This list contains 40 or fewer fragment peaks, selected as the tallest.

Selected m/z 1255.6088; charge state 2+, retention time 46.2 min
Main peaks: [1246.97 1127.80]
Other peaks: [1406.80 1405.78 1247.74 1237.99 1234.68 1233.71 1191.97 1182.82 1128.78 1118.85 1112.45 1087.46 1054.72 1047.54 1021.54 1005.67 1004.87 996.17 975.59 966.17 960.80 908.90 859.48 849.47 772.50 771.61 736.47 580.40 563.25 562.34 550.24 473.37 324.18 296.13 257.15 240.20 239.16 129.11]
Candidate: QQPPEPEWIGDGESTSPSDKVVK - 99%
Modifications: none
Theoretical neutral mass: 2509.1973 Da
Precursor mass error: +2.3 ppm
Explained intensity: 70%
Bonds covered: 8 of 22
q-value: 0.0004
Species: Homo sapiens
Ions assigned:
129.11,y1-H2O
239.16,b2-H2O
240.20,b2-NH3
257.15,b2
473.37,y4
562.34,b5-H2O
580.40,b5
772.50,y7
859.48,y8
966.17,y18^2
975.59,b8-NH3
1021.54,y19-H2O^2
1047.54,y10
1087.46,b9-H2O
1118.85,y21-H2O^2
1127.80,y21^2
1233.71,y12
1234.68,y12 13C
1246.97,prec-H2O^2
1405.78,y14
1406.80,y14 13C

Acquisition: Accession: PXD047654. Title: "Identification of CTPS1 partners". The specimen is from Homo sapiens. Sample conditions: strain: HEK293T; material: cells; extract: GFP-Trap immunoprecipitate, on-bead tryptic digest. Peptides were produced with trypsin as the protease. Peptides were fragmented with HCD and the spectra were recorded on Orbitrap Fusion. Fragment m/z values are accurate only to about 0.5.